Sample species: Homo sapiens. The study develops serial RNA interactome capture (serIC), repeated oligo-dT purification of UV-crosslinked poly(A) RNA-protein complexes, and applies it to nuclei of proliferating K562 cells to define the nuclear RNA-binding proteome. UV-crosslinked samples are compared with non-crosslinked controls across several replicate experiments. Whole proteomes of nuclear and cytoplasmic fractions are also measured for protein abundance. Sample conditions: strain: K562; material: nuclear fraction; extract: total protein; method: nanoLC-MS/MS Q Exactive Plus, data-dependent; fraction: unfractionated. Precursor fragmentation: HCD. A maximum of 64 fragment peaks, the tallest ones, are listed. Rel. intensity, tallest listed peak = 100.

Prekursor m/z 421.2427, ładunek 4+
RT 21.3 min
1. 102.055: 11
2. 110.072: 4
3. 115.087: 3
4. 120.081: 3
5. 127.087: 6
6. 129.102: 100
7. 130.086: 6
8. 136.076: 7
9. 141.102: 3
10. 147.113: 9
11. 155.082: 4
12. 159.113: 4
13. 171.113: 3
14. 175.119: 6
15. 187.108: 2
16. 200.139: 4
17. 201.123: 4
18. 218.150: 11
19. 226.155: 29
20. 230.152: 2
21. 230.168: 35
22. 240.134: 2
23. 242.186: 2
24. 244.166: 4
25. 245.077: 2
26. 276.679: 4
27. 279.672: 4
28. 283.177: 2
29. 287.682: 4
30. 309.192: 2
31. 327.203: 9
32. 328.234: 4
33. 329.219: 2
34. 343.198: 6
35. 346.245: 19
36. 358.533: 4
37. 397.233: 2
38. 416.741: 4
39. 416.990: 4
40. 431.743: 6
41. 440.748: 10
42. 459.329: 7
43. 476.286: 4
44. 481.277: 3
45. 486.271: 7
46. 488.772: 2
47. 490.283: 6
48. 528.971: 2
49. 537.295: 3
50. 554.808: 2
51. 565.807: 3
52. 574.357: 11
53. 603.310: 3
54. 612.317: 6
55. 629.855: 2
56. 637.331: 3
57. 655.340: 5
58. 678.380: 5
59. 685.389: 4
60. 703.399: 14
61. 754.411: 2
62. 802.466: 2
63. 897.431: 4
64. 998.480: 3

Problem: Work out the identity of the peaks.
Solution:
* 102.055 = Imm-E
* 127.087 = internal GP-28
* 129.102 = y1-18
* 130.086 = y1-17
* 147.113 = y1
* 155.082 = internal GP
* 159.113 = internal SV-28
* 187.108 = internal SV
* 200.139 = y2-18
* 201.123 = y2-17
* 218.150 = y2
* 226.155 = b2
* 230.152 = internal KT
* 230.168 = y4(2+)
* 242.186 = internal IK
* 245.077 = internal ED
* 276.679 = b5(2+)
* 283.177 = internal PKG
* 287.682 = y5(2+)
* 309.192 = b3-18
* 327.203 = b3
* 328.234 = y3-18
* 329.219 = y3-17
* 343.198 = y6-18(2+)
* 346.245 = y3
* 358.533 = y10(3+)
* 397.233 = b8(2+)
* 416.741 = prec-18(4+)
* 416.990 = prec-17(4+)
* 431.743 = b9-18(2+)
* 440.748 = b9(2+)
* 459.329 = y4
* 481.277 = b10-18(2+)
* 486.271 = y14(3+)
* 488.772 = y9(2+)
* 490.283 = b10(2+)
* 528.971 = y15(3+)
* 537.295 = y10(2+)
* 554.808 = b11(2+)
* 565.807 = y11(2+)
* 574.357 = y5
* 603.310 = b12-18(2+)
* 612.317 = b12(2+)
* 629.855 = y12(2+)
* 678.380 = y13(2+)
* 685.389 = y6-18
* 703.399 = y6
* 802.466 = y7

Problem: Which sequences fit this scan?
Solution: PKTPKGPSSVEDIKAK 0.99

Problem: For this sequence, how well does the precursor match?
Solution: The theoretical m/z is 421.2425, which gives an error of +0.4 ppm.

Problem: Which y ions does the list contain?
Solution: y1, y2, y3, y4, y5, y6, y7, y9, y10, y11, y12, y13, y14 and y15.

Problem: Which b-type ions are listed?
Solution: b2, b3, b5, b8, b9, b10, b11 and b12.